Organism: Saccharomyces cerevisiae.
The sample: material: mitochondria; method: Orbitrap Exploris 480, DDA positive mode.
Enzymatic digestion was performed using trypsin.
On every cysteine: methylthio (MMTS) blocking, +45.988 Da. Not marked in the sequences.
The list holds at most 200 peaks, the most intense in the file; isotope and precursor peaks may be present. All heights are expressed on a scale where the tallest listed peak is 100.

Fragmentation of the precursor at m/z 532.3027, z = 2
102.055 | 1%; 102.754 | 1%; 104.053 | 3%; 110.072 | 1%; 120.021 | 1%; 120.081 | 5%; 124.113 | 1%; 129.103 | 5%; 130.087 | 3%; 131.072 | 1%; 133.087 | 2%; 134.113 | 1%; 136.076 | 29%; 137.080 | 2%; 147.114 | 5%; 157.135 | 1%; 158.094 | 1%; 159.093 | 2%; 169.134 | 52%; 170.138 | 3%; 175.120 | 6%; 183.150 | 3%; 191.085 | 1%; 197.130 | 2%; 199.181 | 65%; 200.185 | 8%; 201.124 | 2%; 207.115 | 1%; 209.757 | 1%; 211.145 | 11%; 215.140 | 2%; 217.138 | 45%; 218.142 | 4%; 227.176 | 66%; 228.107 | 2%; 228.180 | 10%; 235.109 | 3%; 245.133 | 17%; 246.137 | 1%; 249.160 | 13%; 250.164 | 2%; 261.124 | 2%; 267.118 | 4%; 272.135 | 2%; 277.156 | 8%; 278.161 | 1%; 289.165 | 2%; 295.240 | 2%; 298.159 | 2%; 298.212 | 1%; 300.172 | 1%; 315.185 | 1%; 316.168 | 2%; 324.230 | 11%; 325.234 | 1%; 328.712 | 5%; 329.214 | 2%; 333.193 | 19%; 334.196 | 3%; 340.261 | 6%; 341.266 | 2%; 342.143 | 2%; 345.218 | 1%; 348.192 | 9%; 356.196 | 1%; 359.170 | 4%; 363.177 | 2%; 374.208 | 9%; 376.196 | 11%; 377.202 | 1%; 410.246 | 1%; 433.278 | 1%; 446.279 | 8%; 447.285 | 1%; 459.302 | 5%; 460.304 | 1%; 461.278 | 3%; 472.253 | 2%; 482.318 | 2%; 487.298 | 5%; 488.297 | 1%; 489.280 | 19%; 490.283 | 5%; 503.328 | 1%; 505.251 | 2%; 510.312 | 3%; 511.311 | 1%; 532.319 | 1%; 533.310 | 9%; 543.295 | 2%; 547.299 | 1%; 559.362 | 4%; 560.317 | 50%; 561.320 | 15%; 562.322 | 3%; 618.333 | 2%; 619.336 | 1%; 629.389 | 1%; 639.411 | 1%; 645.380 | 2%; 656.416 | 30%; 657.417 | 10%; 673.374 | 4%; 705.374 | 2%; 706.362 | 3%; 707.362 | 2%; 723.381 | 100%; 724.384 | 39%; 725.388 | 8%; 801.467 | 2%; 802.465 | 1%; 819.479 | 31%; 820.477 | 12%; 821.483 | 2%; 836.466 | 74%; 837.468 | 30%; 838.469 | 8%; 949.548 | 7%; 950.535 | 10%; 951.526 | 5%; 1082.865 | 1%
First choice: LMYPLIWK 0.99
Calculated mass: 1062.5936 Da
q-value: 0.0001
Protein match: Exocyst complex component SEC15 (SEC15, P22224)
Species: Saccharomyces cerevisiae
Measured neutral mass: 1062.591 Da
Assignments:
104.053  M immonium
129.103  y1-18
130.087  y1-17
136.076  Y immonium
137.080  Y immonium isotope
147.114  y1
159.093  W immonium
217.138  a2
218.142  a2 isotope
245.133  b2
246.137  b2 isotope
315.185  y2-18
316.168  y2-17
324.230  PLI internal
325.234  PLI internal isotope
328.712  y5(2+)
329.214  y5(2+) isotope
333.193  y2
334.196  y2 isotope
374.208  YPL internal
410.246  y6(2+)
446.279  y3
447.285  y3 isotope
505.251  b4
510.312  PLIW internal
511.311  PLIW internal isotope
559.362  y4
618.333  b5
619.336  b5 isotope
656.416  y5
657.417  y5 isotope
819.479  y6
820.477  y6 isotope
821.483  y6 2nd isotope